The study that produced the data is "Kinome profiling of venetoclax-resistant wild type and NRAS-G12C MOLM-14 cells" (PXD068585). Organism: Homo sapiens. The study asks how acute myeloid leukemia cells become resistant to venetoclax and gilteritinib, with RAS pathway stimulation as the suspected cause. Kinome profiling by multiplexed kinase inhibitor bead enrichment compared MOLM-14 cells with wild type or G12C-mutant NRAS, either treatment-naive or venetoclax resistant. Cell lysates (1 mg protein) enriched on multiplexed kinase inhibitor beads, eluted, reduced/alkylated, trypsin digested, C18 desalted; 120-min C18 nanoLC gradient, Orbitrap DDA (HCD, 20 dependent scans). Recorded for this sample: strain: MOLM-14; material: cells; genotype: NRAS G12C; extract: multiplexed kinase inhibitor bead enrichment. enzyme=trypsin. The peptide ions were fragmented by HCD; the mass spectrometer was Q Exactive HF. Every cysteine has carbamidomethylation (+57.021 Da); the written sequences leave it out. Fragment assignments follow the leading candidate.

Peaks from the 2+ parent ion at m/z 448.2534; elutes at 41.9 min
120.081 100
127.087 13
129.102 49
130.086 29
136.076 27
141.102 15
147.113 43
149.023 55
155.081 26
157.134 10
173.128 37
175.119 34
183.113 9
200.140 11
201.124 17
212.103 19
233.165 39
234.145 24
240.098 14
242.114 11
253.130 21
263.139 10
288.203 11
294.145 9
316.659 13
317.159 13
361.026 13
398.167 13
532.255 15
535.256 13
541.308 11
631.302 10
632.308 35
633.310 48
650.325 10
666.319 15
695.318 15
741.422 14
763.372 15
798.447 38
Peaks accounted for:
| m/z | ion |
|---|---|
| 147.113 | y1 |
| 541.308 | y5 |
| 741.422 | y7 |
| 798.447 | y8 |
| 155.081 | b2 |
| 242.114 | b3 |
| 650.325 | b7 |
| 129.102 | y1-H2O |
| 130.086 | y1-NH3 |
| 316.659 | b7-H2O²⁺ |
| 127.087 | a2 |
Possible identities:
1. PGSLASHVK	high
Molecular formula: C39H66N12O12
Precursor mass error: -0.1 ppm
Intensity explained: 28%
Cleavages seen: 6 of 8
From protein: Cyclin-dependent kinase 1 (CDK1, P06493)
Protein's organism: Homo sapiens
Neutral mass: 894.492 Da
Residues whose order the peaks leave open: A5-H7